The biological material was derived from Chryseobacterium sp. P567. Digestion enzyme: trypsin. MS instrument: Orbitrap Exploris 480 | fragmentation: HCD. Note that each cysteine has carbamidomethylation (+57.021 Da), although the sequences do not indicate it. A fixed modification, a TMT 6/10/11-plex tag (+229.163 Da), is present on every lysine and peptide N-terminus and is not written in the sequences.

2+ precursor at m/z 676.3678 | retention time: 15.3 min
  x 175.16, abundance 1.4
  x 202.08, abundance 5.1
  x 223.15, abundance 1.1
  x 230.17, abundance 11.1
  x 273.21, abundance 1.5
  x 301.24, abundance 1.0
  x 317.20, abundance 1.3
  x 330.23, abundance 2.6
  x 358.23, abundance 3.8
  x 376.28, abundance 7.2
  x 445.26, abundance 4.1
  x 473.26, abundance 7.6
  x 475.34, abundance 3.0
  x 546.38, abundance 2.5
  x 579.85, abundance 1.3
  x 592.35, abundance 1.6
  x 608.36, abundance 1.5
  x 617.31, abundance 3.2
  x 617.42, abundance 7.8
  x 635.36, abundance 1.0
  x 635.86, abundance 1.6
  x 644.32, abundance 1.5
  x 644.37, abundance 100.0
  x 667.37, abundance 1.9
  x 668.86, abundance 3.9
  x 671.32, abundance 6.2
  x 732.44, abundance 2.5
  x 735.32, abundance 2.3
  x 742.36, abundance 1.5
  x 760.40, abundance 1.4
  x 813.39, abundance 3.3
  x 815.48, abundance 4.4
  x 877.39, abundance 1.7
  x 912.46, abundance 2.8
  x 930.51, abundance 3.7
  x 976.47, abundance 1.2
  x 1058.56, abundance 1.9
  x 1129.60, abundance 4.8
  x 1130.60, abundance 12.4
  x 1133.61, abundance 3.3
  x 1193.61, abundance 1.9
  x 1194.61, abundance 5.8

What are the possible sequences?
QDM(ox)DAAVK (confidence 99%)

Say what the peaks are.
230.17 cleaved tag | 330.23 a1 | 358.23 b1 | 376.28 y1 | 445.26 a2 | 473.26 b2 | 475.34 y2 | 546.38 y3 | 617.42 y4 | 644.37 parent-CH4SO^2+ | 667.37 parent-H2O^2+ | 671.32 b4-CH4SO | 732.44 y5 | 735.32 b4 | 742.36 b5-CH4SO | 813.39 b6-CH4SO | 815.48 y6-CH4SO | 877.39 b6 | 912.46 b7-CH4SO | 930.51 y7-CH4SO | 976.47 b7